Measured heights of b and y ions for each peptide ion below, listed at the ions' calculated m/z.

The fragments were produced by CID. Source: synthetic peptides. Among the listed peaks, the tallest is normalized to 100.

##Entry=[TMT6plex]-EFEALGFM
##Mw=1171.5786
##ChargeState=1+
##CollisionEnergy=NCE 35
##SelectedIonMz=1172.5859
#m/e intensity assignment
359.213 5 b1
506.281 8 b2
635.324 42 b3
706.361 68 b4
819.445 83 b5
876.466 65 b6
1023.535 100 b7

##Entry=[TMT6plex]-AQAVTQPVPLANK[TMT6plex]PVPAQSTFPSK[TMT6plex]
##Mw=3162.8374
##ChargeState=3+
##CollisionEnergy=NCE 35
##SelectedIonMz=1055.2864
#m/e intensity assignment
301.207 9 b1
376.276 19 y1
404.742 4 y5++
429.266 10 b2
448.258 3 y6++
463.308 3 y2
500.303 37 b3
512.287 9 y7++
547.806 6 y8++
560.361 69 y3
596.332 13 y9++
599.371 49 b4
700.419 13 b5
707.429 9 y4
808.477 16 y5
828.478 79 b6
873.022 15 y12++
889.040 66 b13++
895.509 18 y6
925.530 4 b7
930.043 31 y13++
937.567 7 b14++
965.562 12 y14++
987.101 59 b15++
1022.104 18 y15++
1024.599 100 b8
1070.630 50 y16++
1071.146 25 b17++
1094.604 3 y8
1120.164 10 y17++
1135.175 15 b18++
1168.691 97 y18++
1178.691 6 b19++
1191.657 94 y9
1229.215 9 b20++
1232.720 22 y19++
1234.736 7 b10
1283.244 31 y20++
1302.749 29 b21++
1305.773 12 b11
1332.778 29 y21++
1368.297 12 y22++
1387.778 78 y11
1394.792 9 b23++
1419.816 7 b12
1432.326 16 y23++
1777.074 9 b13

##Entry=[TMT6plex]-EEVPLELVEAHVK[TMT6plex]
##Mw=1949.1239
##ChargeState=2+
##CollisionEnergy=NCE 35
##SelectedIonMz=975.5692
#m/e intensity assignment
359.213 18 b1
376.276 56 y1
456.279 2 y6++
475.344 23 y2
488.255 73 b2
512.821 1 y7++
577.343 3 y8++
587.324 70 b3
612.403 24 y3
682.411 11 y10++
683.440 34 y4
684.377 13 b4
731.945 7 y11++
738.401 13 b11++
787.935 17 b12++
796.466 5 y12++
797.461 15 b5
812.483 19 y5
911.551 24 y6
926.503 38 b6
1024.635 25 y7
1039.587 17 b7
1138.656 17 b8
1153.678 14 y8
1266.762 6 y9
1267.698 34 b9
1338.735 23 b10
1363.815 100 y10
1462.883 13 y11
1475.794 12 b11
1574.863 12 b12
1591.926 8 y12

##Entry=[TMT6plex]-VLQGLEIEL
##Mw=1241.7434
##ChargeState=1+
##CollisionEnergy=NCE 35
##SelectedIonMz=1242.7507
#m/e intensity assignment
442.323 7 b2
570.381 19 b3
627.403 14 b4
740.487 27 b5
801.435 2 y7
869.529 100 b6
914.519 4 y8
982.613 88 b7
1111.656 94 b8

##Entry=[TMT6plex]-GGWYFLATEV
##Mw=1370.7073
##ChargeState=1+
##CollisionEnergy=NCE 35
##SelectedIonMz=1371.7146
#m/e intensity assignment
530.292 13 b3
693.356 36 b4
840.424 72 b5
953.508 98 b6
1024.545 93 b7
1125.593 53 b8
1254.636 100 b9

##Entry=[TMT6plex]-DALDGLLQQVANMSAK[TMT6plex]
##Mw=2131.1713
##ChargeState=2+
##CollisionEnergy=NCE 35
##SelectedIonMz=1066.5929
#m/e intensity assignment
345.197 12 b1
376.276 10 y1
416.234 9 b2
447.313 7 y2
529.318 12 b3
534.345 14 y3
644.345 100 b4
665.385 12 y4
701.367 17 b5
779.428 20 y5
814.451 37 b6
850.465 44 y6
927.535 29 b7
949.534 23 y7
1055.593 9 b8
1077.592 14 y8
1183.652 23 b9
1205.651 27 y9
1282.720 22 b10
1318.735 28 y10
1353.758 11 b11
1431.819 3 y11
1467.800 8 b12
1488.841 74 y12
1598.841 8 b13
1603.868 10 y13
1685.873 3 b14
1716.952 3 y14
1756.910 3 b15
1787.989 7 y15

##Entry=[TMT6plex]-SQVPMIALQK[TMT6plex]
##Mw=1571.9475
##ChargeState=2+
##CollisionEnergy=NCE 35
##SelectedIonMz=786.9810
#m/e intensity assignment
317.202 7 b1
376.276 10 y1
445.261 40 b2
504.334 9 y2
515.320 2 y7++
544.329 43 b3
617.418 11 y3
641.382 2 b4
688.456 18 y4
772.422 8 b5
801.540 6 y5
885.507 10 b6
932.580 3 y6
956.544 10 b7
1029.633 100 y7
1069.628 6 b8
1128.701 9 y8
1197.686 5 b9
1256.760 5 y9

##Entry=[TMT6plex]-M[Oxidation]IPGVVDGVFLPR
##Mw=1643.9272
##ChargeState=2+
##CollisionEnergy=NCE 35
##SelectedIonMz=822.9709
#m/e intensity assignment
272.172 3 y2
377.206 21 b1
385.256 2 y3
490.290 24 b2
532.324 3 y4
631.393 1 y5
688.414 100 y6
743.432 6 b5
803.441 5 y7
842.501 3 b6
902.509 6 y8
957.528 43 b7
1001.578 1 y9
1014.549 2 b8
1058.599 3 y10
1113.618 3 b9
1155.652 67 y11
1260.686 2 b10
1268.736 10 y12
1373.770 5 b11
1470.823 1 b12